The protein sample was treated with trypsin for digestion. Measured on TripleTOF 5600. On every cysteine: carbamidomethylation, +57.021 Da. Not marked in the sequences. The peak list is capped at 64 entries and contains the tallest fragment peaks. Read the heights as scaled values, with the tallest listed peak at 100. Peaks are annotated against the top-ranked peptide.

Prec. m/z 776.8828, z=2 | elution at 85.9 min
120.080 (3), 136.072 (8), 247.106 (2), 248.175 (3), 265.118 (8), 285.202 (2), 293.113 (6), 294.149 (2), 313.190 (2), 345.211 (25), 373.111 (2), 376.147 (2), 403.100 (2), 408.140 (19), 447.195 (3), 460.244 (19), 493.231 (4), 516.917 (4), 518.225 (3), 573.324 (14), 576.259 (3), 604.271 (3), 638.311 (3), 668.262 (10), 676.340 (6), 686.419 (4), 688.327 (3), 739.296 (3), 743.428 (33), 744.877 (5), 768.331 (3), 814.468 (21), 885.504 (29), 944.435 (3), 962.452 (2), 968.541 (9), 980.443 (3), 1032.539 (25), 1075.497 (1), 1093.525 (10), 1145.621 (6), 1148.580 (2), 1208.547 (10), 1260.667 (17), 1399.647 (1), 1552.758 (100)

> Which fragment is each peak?
y3 345.211, y4 460.244, y5 573.324, y6 686.419, y7 743.428, y8 814.468, y9 885.504, y10 1032.539, y11 1145.621, y12 1260.667, b2 293.113, b3 408.140, b5 668.262, b6 739.296, b9 980.443, b10 1093.525, b11 1208.547, y10-CH4SO 968.541, b10-H2O 1075.497, a2 265.118, precursor 1552.758

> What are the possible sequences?
YEDLM[+15.9949]AAGIIDPTK
Probability correct: 99%